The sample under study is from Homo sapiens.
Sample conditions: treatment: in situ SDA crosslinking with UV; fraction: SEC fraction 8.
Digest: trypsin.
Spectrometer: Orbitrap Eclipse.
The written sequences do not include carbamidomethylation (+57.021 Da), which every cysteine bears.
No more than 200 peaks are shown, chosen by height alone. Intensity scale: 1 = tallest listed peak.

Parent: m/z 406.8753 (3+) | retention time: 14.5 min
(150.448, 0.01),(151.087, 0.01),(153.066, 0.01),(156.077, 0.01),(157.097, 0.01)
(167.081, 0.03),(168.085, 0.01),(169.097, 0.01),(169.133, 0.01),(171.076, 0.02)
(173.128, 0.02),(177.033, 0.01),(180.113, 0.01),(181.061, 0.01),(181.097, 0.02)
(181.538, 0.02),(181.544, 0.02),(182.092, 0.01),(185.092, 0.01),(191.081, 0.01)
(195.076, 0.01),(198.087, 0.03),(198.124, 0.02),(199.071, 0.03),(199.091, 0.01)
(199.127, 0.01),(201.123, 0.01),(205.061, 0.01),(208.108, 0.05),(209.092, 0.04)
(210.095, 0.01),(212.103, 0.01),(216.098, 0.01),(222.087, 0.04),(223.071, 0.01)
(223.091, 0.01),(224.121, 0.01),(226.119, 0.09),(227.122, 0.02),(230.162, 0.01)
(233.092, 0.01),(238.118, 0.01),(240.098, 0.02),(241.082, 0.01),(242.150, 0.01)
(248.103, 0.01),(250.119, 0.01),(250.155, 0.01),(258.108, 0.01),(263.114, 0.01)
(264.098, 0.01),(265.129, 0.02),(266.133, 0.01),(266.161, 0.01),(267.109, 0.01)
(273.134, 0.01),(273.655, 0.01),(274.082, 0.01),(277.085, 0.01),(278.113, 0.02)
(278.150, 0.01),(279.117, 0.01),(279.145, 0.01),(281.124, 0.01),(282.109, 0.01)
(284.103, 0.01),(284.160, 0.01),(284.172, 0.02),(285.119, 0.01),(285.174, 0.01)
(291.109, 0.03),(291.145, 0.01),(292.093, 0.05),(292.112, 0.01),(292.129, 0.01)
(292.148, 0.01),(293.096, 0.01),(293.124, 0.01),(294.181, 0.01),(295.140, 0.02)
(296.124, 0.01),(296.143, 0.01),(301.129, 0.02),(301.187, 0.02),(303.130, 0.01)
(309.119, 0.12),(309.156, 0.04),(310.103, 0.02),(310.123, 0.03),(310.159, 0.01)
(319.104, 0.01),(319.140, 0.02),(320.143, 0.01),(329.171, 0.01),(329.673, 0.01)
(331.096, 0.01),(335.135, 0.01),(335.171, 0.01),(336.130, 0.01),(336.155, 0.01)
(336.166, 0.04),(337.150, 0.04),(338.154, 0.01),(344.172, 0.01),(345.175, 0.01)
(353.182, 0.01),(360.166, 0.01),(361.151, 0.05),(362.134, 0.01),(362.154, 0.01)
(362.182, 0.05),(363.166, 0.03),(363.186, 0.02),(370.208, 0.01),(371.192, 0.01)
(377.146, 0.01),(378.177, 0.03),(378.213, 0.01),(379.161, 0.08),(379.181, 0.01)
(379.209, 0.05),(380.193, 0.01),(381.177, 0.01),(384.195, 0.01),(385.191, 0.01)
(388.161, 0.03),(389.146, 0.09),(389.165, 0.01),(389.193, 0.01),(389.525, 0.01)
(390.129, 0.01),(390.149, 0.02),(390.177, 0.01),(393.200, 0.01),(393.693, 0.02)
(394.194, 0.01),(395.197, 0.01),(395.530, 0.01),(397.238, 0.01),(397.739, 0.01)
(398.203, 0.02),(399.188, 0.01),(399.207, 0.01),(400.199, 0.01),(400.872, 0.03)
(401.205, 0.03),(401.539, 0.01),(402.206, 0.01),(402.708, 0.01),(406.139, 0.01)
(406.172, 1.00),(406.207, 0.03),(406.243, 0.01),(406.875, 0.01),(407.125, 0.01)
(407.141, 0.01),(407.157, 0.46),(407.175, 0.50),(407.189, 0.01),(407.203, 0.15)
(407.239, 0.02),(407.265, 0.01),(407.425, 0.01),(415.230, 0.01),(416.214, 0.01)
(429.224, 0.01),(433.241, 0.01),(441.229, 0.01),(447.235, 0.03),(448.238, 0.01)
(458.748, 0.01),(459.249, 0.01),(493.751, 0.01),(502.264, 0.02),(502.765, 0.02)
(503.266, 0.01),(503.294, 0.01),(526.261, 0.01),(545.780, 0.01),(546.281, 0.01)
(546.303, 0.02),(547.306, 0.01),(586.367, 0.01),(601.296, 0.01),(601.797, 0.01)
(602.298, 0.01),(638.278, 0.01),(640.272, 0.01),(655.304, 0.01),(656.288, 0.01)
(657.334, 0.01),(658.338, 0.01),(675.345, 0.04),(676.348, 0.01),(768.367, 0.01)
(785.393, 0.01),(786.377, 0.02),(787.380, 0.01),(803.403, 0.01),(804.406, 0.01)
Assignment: QSSLQEVYHK (firm)
PTMs: none
Calculated mass: 1217.6041 Da
Precursor mass error: +0.0 ppm
Matched intensity: 13%
Bond coverage: 8 of 9
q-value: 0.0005
Protein match: Proteasome subunit alpha type-5 (PSMA5, P28066)
Protein positions: 178-187
Organism: Homo sapiens
Observed mass: 1217.604 Da
Specificity: one end was not made by the enzyme
Fragment matches:
- 284.172: y2+
- 447.235: y3+
- 224.121: y3++
- 546.303: y4+
- 273.655: y4++
- 675.345: y5+
- 803.403: y6+
- 458.748: y7++
- 502.264: y8++
- 545.780: y9++
- 216.098: b2+
- 303.130: b3+
- 416.214: b4+
- 266.161: y2-H2O+
- 429.224: y3-H2O+
- 657.334: y5-H2O+
- 329.171: y5-H2O++
- 785.393: y6-H2O+
- 786.377: y6-NH3+
- 393.200: y6-H2O++
- 393.693: y6-NH3++
- 493.751: y8-NH3++
- 198.087: b2-H2O+
- 199.071: b2-NH3+
- 285.119: b3-H2O+
- 398.203: b4-H2O+
- 399.188: b4-NH3+
- 526.261: b5-H2O+
- 655.304: b6-H2O+
- 656.288: b6-NH3+
- 400.872: parent-H2O+++
- 406.875: parent+++
- 353.182: internal-LQE-H2O
- 371.192: internal-LQE
- 400.199: internal-VYH
- 199.091: b2-H2O+ isotope
- 285.174: y2+ isotope
- 329.673: y5-H2O++ isotope
- 394.194: y6-NH3++ isotope
- 399.207: b4-H2O+ isotope
- 401.205: parent-H2O+++ isotope
- 401.539: parent-H2O+++ 2nd isotope
- 448.238: y3+ isotope
- 459.249: y7++ isotope
- 502.765: y8++ isotope
- 503.266: y8++ 2nd isotope
- 546.281: y9++ isotope
- 547.306: y4+ isotope
- 658.338: y5-H2O+ isotope
- 676.348: y5+ isotope
- 787.380: y6-NH3+ isotope
- 804.406: y6+ isotope